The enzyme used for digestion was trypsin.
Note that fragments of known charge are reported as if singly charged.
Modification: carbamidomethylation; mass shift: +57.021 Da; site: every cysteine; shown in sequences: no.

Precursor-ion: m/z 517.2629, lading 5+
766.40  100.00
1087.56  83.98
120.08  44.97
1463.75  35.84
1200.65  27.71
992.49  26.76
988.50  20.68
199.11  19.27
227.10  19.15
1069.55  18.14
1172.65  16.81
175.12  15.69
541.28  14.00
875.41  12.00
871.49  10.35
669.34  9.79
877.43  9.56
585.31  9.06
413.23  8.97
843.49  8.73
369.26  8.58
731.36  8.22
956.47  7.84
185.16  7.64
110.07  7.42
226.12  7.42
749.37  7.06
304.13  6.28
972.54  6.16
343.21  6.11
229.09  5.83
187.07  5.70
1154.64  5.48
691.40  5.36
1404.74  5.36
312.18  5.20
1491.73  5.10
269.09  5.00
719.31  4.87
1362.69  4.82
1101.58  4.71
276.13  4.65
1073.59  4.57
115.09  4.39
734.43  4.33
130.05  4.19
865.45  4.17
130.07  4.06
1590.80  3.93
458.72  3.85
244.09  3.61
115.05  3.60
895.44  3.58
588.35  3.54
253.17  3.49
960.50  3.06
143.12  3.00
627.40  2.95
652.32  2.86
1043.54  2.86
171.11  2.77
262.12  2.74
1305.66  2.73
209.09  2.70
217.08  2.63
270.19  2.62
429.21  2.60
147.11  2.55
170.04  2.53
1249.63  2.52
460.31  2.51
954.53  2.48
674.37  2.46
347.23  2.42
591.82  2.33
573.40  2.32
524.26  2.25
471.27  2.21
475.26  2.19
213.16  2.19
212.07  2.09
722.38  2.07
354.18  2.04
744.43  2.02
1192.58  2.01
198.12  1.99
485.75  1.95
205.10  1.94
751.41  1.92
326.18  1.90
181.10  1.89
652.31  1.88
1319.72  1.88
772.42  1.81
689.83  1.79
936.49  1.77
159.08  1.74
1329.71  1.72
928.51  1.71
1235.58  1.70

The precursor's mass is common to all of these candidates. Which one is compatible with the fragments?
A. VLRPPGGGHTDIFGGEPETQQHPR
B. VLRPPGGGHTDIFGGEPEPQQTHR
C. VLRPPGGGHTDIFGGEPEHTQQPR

B - VLRPPGGGHTDIFGGEPEPQQTHR.

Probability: 99%
Peak identities:
immonium H	110.07
internal-GG	115.05
immonium F	120.08
internal-GE-CO	159.08
y1	175.12
y4^3+	181.10
a2	185.16
internal-GE	187.07
internal-PQ-CO	198.12
internal-EP-CO	199.11
internal-FG	205.10
internal-EP-H2O	209.09
b2	213.16
internal-TD	217.08
internal-PQ	226.12
internal-EP	227.10
internal-GGE	244.09
internal-FGG	262.12
internal-LR	270.19
y2	312.18
internal-PQQ	354.18
b3	369.26
y3	413.23
y4-NH3	524.26
y4	541.28
b12-H2O^2+	591.82
y5-NH3	652.32
y5	669.34
b13^2+	674.37
b15-H2O^2+	722.38
b8	734.43
y6-NH3	749.37
y6	766.40
a9	843.49
b9	871.49
y7-H2O	877.43
y7	895.44
b10-H2O	954.53
b10	972.54
y8	992.49
b11-H2O	1069.55
b11	1087.56
a12	1172.65
b12	1200.65
y11	1235.58
b13-H2O	1329.71
b14	1404.74
b16	1590.80